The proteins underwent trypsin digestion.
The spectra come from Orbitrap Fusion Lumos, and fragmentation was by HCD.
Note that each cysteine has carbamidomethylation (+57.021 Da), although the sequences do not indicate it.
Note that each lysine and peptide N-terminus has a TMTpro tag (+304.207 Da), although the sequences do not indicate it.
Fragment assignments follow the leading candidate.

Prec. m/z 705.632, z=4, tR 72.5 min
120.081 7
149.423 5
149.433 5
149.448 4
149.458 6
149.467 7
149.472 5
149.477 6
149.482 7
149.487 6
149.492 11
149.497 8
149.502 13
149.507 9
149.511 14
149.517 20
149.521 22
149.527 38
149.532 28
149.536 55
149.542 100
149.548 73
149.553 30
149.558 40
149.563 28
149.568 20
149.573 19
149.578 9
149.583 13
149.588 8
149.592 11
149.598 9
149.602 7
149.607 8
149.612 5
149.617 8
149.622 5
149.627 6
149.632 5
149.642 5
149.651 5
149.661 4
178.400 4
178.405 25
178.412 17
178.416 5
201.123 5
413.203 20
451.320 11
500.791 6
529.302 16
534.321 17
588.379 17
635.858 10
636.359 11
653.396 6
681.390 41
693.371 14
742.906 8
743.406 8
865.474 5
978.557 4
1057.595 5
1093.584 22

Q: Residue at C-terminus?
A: Residue: lysine (K).

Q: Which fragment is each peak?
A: {"F immonium": 120.08, "y1": 451.32, "y6^2": 500.79, "y7^2": 529.30, "b2": 534.32, "y2": 588.38, "y10^2": 635.86, "y10^2+i": 636.36, "a3": 653.40, "b3": 681.39, "y11^2": 693.37, "y12^2": 742.91, "y12^2+i": 743.41, "b5": 865.47, "b6": 978.56, "y7": 1057.60, "b7": 1093.58}

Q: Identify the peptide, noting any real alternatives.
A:
* TQFPSLDIEVDGGVGPDTVHK 99%

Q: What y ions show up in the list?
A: y1, y2, y6, y7, y10, y11 and y12.

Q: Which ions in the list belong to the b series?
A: b2, b3, b5, b6 and b7.

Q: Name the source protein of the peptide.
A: Ribulose-phosphate 3-epimerase (RPE, Q96AT9), residues 165 to 185.

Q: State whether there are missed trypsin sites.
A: Missed sites: 0.